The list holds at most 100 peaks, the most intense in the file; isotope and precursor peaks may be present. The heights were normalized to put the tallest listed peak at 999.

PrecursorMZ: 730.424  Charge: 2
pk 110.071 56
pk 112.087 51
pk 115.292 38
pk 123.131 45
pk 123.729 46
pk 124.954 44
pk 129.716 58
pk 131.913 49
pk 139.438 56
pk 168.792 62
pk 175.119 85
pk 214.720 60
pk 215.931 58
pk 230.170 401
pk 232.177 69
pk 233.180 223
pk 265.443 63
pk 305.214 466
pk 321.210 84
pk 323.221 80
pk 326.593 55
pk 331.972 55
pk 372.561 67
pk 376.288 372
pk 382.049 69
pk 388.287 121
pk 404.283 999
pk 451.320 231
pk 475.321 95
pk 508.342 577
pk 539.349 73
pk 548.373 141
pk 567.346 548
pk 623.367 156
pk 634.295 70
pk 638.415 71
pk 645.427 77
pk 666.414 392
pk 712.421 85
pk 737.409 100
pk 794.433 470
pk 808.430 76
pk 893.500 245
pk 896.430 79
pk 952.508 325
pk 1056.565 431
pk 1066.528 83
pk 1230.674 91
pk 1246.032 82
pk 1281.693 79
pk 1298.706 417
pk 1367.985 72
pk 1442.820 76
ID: (+304.21)-VYVGNDGK(+304.21)
ID confidence: 99%
Modifications: a TMTpro tag on the N-terminus and a TMTpro tag on K8
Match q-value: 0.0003
Protein's organism: Mus musculus
Precursor neutral mass: 1458.833 Da
Order not shown by the fragments: none
Matched peaks:
* 305.214 = cleaved tag
* 376.288 = a1
* 404.283 = b1
* 451.320 = y1
* 508.342 = y2
* 539.349 = a2
* 567.346 = b2
* 623.367 = y3
* 638.415 = a3
* 666.414 = b3
* 737.409 = y4
* 794.433 = y5
* 893.500 = y6
* 952.508 = b6
* 1056.565 = y7

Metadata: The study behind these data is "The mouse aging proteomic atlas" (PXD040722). The origin of the sample is Mus musculus. Sample conditions: strain: C57BL/6J; genotype: wild type; mixed in run: ages 6, 15, 24 and 30 months. The protease used was trypsin. Mass spectrometer: Orbitrap Fusion Lumos.